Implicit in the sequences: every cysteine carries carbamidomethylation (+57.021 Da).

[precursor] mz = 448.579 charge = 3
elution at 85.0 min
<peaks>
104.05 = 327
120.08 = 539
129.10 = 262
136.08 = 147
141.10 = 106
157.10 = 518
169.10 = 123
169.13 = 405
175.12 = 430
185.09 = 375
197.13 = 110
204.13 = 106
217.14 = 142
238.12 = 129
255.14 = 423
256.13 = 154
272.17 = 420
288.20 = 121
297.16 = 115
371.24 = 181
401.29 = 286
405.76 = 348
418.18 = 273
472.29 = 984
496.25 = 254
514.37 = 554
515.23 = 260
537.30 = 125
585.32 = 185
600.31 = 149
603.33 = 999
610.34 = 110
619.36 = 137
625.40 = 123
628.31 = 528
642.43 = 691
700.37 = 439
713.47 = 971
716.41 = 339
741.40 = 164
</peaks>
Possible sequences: {"KCEPIIMTVPR": "near certain"}
Formula: C58H102N16O16S2; Theoretical neutral mass: 1342.7101 Da; Backbone bonds with an ion: 8 of 10; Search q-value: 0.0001
Matched peaks: 603.33 y5 | 472.29 y4 | 628.31 b5 | 175.12 y1 | 255.14 y2-NH3 | 272.17 y2 | 169.13 internal-VP-CO | 716.41 y6 | 104.05 imm M | 418.18 b3 | 515.23 b4 | 371.24 y3 | 741.40 b6 | 600.31 a5 | 197.13 internal-VP

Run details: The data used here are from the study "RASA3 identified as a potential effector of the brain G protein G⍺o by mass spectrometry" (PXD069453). Source organism: Mus musculus. Sample details: material: whole brain lysate immunoprecipitate; treatment: anti-Gαo IP, GDP; dose: 100 µM nucleotide; extract: gel plug in-gel tryptic digest. The protease used was trypsin. Analysis was carried out on Q Exactive Plus.